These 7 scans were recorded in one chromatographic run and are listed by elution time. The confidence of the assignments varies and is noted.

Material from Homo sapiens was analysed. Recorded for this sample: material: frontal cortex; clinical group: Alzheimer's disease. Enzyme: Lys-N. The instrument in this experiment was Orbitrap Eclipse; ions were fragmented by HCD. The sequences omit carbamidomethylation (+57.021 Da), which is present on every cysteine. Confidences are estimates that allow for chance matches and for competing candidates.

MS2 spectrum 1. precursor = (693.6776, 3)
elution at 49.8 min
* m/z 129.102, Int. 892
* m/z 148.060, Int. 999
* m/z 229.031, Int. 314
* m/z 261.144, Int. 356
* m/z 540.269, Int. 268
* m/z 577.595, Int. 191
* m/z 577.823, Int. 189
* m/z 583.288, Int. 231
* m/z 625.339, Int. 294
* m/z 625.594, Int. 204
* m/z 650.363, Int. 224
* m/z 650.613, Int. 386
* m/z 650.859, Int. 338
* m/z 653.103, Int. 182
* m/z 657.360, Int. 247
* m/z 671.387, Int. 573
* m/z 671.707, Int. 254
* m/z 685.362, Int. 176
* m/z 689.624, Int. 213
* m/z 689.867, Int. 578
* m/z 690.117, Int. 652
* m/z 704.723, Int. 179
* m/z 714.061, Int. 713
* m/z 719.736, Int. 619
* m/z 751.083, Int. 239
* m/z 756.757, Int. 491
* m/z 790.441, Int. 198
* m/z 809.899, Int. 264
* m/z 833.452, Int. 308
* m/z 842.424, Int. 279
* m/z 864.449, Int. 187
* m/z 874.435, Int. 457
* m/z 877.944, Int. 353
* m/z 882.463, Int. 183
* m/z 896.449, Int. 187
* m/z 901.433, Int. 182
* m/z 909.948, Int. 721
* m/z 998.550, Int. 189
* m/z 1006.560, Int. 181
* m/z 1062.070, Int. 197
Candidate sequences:
1) KAKTLEIEACRGM(+15.99)NEALE	highly likely
Mass error: -1.3 ppm
Explained intensity: 24%
Peaks accounted for: 148.06 = y_1 +E, 261.14 = y_2 +L, 650.86 = b_11^2+, 809.90 = b_14^2+ +GM(+15.99)N, 874.44 = b_15^2+ +E, 909.95 = b_16^2+ +A, 901.43 = b_16-NH3^2+

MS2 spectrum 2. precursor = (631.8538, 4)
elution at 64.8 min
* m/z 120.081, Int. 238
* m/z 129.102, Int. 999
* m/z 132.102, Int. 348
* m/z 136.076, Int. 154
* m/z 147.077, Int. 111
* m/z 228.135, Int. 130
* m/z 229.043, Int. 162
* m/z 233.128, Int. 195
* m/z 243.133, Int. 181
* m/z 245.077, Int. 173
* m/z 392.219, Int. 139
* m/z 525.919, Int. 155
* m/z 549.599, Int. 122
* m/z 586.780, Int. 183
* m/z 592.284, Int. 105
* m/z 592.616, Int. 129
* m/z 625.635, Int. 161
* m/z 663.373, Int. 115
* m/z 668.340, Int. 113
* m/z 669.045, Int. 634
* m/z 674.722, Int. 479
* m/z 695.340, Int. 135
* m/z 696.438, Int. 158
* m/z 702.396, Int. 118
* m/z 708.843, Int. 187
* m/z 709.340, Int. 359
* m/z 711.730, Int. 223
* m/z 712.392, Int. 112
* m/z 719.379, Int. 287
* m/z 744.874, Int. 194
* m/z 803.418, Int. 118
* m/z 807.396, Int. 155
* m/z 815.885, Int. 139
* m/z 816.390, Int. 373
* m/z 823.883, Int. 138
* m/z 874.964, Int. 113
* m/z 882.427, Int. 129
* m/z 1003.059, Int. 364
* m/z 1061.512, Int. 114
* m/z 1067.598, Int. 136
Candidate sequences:
1) KKAVTPAPPIKRWELSSDQPYL	about even
Peaks accounted for: 132.10 = y_1 +L, 392.22 = y_3 +PY, 129.10 = b_2^2+ +KK, 696.44 = b_7, 1003.06 = b_18^2+, 669.05 = b_18^3+, 711.73 = b_19^3+ +Q, 136.08 = Y immonium

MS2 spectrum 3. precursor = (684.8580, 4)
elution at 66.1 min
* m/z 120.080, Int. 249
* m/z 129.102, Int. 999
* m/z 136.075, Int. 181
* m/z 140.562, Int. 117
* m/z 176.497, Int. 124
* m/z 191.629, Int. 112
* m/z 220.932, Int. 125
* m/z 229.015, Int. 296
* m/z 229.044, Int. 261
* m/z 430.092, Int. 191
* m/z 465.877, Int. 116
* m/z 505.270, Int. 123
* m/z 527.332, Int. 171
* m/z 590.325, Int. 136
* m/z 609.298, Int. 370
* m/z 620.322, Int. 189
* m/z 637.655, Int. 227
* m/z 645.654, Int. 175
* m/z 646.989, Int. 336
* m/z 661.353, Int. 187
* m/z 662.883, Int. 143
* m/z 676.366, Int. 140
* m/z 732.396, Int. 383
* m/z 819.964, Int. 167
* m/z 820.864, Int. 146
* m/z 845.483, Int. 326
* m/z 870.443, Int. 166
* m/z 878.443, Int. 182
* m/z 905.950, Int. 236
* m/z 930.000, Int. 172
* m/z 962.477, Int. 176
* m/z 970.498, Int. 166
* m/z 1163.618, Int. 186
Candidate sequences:
1) KSYENQKPPFDAKNPFLAAVTTNR	about even
Peaks accounted for: 590.33 = y_5, 661.35 = y_6 +A, 732.40 = y_7 +A, 845.48 = y_8 +L, 930.00 = y_17^2+, 620.32 = y_17^3+, 878.44 = b_7, 120.08 = F immonium, 136.08 = Y immonium

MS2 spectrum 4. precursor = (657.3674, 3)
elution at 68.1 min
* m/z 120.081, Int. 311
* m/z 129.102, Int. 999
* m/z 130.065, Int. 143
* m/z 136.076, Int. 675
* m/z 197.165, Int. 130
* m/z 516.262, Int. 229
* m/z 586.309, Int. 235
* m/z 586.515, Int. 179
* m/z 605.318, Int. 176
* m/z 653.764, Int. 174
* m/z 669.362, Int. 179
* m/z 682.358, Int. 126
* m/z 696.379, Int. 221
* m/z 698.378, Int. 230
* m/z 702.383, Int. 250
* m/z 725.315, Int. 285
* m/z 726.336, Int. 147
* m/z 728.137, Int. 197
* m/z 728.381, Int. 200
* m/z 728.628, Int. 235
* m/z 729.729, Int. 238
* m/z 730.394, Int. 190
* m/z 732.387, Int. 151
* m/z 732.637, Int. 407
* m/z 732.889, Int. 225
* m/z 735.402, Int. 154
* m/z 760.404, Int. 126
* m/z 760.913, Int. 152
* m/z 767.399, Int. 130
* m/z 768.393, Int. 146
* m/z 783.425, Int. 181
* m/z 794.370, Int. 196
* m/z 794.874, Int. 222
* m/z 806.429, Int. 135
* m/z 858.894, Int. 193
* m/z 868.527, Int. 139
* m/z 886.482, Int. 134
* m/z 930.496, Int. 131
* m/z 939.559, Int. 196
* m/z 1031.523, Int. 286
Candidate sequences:
1) KLLQSIGQAPESISEKEL	about even
Peaks accounted for: 605.32 = y_5, 1031.52 = y_9, 516.26 = y_9^2+, 868.53 = b_8, 939.56 = b_9 +A

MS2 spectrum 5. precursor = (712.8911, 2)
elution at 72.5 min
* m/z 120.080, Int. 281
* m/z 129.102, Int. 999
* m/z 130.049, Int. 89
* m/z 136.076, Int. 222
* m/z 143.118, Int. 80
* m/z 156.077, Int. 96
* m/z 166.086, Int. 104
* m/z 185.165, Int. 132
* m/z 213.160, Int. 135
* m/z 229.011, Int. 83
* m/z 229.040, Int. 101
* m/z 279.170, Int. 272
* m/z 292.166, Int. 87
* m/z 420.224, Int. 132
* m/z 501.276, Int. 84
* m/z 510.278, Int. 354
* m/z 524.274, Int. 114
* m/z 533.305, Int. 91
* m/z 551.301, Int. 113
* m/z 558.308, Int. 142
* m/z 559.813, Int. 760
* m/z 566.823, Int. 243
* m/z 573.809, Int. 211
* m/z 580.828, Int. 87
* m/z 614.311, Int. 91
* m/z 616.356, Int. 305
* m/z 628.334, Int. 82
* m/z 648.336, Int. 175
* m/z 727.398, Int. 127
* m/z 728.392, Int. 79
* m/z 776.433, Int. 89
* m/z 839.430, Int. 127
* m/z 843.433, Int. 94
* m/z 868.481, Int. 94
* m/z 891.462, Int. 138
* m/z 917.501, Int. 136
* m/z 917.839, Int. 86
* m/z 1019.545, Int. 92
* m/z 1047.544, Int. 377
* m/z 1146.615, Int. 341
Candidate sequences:
1) KYQLDKDGVVLF	almost certain
Mass error: -2.4 ppm
Explained intensity: 39%
Peaks accounted for: 166.09 = y_1 +F, 279.17 = y_2 +L, 292.17 = b_2 +KY, 420.22 = b_3 +Q, 533.31 = b_4 +L, 648.34 = b_5 +D, 776.43 = b_6 +K, 891.46 = b_7 +D, 1047.54 = b_9 +GV, 524.27 = b_9^2+, 1146.62 = b_10 +V, 573.81 = b_10^2+, 558.31 = y_10-H2O^2+, 1019.55 = a_9, 120.08 = F immonium, 136.08 = Y immonium

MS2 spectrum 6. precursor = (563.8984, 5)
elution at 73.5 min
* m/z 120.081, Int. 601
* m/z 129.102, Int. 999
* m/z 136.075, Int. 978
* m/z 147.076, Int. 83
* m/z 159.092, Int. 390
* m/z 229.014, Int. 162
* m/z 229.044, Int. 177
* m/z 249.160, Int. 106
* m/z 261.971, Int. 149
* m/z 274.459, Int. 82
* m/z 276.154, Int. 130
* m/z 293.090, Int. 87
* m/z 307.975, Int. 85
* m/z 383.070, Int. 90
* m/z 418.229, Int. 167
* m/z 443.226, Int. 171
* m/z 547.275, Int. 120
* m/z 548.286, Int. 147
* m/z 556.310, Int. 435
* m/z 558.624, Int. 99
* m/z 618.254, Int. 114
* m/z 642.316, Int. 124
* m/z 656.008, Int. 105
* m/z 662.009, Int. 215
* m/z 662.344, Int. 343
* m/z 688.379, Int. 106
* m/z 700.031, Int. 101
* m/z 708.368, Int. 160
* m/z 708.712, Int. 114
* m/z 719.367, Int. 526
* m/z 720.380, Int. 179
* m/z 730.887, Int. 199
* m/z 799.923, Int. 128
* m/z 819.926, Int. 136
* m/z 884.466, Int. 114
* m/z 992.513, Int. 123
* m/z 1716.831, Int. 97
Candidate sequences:
1) KQADLYISEGLHPRIITEGFEAAKE	highly likely
Mass error: +0.1 ppm
Explained intensity: 51%
Peaks accounted for: 276.15 = y_2 +KE, 418.23 = y_4 +AA, 547.28 = y_5 +E, 730.89 = y_13^2+, 884.47 = y_16^2+ +GLH, 992.51 = y_18^2+ +SE, 662.01 = y_18^3+, 443.23 = b_4, 556.31 = b_5 +L, 719.37 = b_6 +Y, 120.08 = b_2-H2O^2+, 136.08 = Y immonium, 662.34 = y_18^3+ isotope

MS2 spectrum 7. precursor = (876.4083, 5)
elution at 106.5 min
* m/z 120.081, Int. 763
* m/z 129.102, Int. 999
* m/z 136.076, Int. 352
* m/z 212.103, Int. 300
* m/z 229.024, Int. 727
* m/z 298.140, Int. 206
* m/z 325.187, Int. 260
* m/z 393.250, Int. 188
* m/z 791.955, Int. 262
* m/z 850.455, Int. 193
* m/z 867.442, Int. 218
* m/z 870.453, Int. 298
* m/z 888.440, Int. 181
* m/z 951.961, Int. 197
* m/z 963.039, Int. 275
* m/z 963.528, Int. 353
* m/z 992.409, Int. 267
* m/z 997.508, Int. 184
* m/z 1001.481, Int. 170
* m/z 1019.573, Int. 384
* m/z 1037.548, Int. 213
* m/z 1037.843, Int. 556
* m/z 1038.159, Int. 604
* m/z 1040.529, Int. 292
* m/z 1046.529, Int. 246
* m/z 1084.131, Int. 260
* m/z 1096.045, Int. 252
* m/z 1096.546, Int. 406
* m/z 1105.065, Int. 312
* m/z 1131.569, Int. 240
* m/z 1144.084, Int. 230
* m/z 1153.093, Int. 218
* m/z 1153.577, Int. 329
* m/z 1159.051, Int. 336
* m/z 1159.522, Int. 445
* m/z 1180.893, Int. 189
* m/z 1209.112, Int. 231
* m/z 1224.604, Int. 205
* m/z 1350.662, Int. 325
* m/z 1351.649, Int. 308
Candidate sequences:
1) KMCDPGMTAFEPEALGNLVEGLDFHRFYFENLWSRNS	about even
Peaks accounted for: 951.96 = y_14^2+, 1159.05 = y_18^2+, 1350.66 = y_22^2+, 992.41 = b_9, 120.08 = F immonium, 136.08 = Y immonium